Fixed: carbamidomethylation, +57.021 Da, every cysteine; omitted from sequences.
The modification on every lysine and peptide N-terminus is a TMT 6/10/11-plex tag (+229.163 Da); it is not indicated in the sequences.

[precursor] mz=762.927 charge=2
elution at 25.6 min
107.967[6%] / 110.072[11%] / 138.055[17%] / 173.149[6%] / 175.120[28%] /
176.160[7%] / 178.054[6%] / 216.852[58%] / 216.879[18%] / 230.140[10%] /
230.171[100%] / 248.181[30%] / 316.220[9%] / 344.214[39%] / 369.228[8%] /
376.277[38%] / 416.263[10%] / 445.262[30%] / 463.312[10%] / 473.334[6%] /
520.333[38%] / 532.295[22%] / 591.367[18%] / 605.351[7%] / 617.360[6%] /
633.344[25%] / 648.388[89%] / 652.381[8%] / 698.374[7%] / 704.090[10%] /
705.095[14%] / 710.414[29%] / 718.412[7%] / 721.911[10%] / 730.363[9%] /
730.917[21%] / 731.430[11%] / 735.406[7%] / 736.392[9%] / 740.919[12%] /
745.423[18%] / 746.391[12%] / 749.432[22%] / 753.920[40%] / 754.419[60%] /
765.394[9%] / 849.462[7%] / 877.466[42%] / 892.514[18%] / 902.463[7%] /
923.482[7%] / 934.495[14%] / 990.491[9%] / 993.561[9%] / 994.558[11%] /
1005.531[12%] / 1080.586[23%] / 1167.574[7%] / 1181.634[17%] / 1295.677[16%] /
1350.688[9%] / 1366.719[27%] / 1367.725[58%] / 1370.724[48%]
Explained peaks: whole tag (230.171) | a1+ (316.220) | b1+ (344.214) | y1+ (376.277) | b2+ (445.262) | y2+ (463.312) | y3+ (520.333) | b3+ (532.295) | y4+ (591.367) | a4+ (605.351) | b4+ (633.344) | y5+ (648.388) | parent-H2O++ (753.920) | parent-NH3++ (754.419) | b6+ (877.466) | y7+ (892.514) | b7+ (934.495) | y8+ (993.561) | y8+ 13C (994.558) | b8+ (1005.531) | y9+ (1080.586) | y10+ (1181.634)
Proposed peptides:
1. NTSTMIGAGSK (99%)
PTMs: only the fixed ones
Monoisotopic mass: 1523.8383 Da
Matched intensity: 51%
Backbone bonds with an ion: 9 of 10
Stretches of unproven order: M5-I6

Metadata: The origin of the sample is Rattus norvegicus. Experimental condition: material: adenohypophysis; multiplexed conditions: negative control and GnRH (gonadorelin) treated. Digestion of the proteins employed trypsin. Note that the data were acquired on Q Exactive HF with HCD fragmentation.